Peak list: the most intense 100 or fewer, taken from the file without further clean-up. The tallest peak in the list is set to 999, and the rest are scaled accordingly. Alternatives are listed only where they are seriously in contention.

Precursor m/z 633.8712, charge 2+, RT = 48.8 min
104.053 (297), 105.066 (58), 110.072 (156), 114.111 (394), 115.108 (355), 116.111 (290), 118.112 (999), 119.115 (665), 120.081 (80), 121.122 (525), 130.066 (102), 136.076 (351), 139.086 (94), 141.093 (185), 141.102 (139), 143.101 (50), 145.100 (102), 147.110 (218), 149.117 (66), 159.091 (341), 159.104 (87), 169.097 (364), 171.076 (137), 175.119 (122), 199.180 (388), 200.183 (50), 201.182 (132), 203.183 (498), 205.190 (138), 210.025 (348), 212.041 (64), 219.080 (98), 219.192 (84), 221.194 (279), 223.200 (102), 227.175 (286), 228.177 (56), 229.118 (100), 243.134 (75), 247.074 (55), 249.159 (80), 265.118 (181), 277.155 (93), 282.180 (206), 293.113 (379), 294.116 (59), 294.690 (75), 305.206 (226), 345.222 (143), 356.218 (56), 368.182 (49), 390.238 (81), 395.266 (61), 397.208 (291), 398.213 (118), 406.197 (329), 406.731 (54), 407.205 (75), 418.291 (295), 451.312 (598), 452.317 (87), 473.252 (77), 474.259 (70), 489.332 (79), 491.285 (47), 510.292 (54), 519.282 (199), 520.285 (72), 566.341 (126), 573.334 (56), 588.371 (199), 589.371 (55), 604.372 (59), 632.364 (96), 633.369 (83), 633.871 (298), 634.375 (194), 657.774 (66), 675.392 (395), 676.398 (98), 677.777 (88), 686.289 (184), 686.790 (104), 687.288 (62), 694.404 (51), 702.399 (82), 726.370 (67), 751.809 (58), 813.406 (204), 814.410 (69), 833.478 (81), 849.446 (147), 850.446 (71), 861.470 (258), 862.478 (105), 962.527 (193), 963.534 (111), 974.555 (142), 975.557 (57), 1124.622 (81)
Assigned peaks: 175.12 = y1 +R; 345.22 = y3 +GL; 573.33 = y5 +VE; 849.45 = y7 +FE; 418.29 = b1 +(+304.21)-I; 694.40 = b3 +FE; 633.87 = parent(2+); 114.11 = reporter ion; 115.11 = reporter ion; 116.11 = reporter ion; 118.11 = reporter ion; 119.12 = reporter ion; 121.12 = reporter ion; 634.38 = parent(2+) 13C; 850.45 = y7 13C
Putative IDs:
1. (+304.21)-IFEVEGLR (confidence 0.75)
2. none of these (confidence 0.25)

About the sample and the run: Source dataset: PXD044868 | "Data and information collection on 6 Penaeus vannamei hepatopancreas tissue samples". Species: Penaeus vannamei. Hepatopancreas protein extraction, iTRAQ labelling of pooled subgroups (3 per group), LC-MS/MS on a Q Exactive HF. Experimental condition: material: hepatopancreas; treatment: white spot syndrome virus infection; time: 12 h post infection. Proteins were digested with trypsin. The spectra were recorded on Q Exactive HF.